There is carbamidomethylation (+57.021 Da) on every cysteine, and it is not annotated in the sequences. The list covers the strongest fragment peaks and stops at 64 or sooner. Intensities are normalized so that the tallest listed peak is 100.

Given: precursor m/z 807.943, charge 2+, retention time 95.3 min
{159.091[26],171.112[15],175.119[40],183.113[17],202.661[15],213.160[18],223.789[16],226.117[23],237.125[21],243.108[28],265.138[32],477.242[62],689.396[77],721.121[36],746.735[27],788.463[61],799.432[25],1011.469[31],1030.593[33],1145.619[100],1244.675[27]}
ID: KNQVDELVLVGGSTR
P(correct): 50%
Close rivals: KNQVDEIVLVGGSTR [50%]
Observed mass: 1613.871 Da
Peak identities (top candidate):
| m/z | ion |
|---|---|
| 175.119 | y1 |
| 213.160 | int. LV |
| 226.117 | b2-NH3 |
| 243.108 | int. NQ |
| 477.242 | y5 |
| 689.396 | y7 |
| 788.463 | y8 |
| 799.432 | precursor-NH3++ |
| 1030.593 | y10 |
| 1145.619 | y11 |
| 1244.675 | y12 |

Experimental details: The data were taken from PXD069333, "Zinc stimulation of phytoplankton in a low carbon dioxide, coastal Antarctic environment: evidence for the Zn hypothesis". Sample conditions: organism: marine phytoplankton community (marine metagenome); material: seawater particulate biomass on GFF filter; setting: coastal Antarctic surface ocean, shipboard incubation. The proteins underwent trypsin digestion. Data were collected on Orbitrap Fusion.